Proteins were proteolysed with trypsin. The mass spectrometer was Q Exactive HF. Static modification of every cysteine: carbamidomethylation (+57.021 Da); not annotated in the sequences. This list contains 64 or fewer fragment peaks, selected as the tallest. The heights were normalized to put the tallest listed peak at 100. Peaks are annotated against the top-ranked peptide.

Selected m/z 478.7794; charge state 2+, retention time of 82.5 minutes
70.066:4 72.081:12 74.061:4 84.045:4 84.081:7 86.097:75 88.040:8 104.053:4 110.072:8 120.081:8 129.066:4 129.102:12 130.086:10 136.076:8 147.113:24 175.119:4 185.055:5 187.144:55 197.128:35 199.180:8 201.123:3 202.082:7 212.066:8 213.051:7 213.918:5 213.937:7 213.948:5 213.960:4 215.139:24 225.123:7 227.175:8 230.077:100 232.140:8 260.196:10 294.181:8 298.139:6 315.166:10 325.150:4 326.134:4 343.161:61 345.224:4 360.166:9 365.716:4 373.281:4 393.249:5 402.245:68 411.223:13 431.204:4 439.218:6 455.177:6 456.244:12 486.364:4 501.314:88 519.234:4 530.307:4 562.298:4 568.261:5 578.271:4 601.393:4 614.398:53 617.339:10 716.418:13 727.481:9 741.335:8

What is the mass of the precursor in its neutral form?
The m/z less the proton mass (1.00728), all multiplied by 2, is 955.544 Da.

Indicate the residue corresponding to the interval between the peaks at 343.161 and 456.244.
For a gap of 113.083, the match is leucine or isoleucine (L/I), with residue mass 113.084.

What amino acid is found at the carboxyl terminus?
Arginine (R).

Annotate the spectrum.
ion	m/z
y1	175.119
y2	232.140
y3	345.224
y4	402.245
y5	501.314
y6	614.398
y7	727.481
b2	230.077
b3	343.161
b4	456.244
b2-H2O	212.066
b2-NH3	213.051
b3-H2O	325.150
b3-NH3	326.134
b4-NH3	439.218
a1	88.040
a2	202.082
a3	315.166
LL-CO internal	199.180
LL internal	227.175
immonium V	72.081
immonium L/I	86.097

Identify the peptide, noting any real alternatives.
DNLLVGLGR
ID confidence: 99%
Looks chimeric with: EIDDLLIK/2 at m/z 479.78, with y1 147.113, y2 260.196, y3 373.281, y4 486.364, y5 601.393, y6 716.418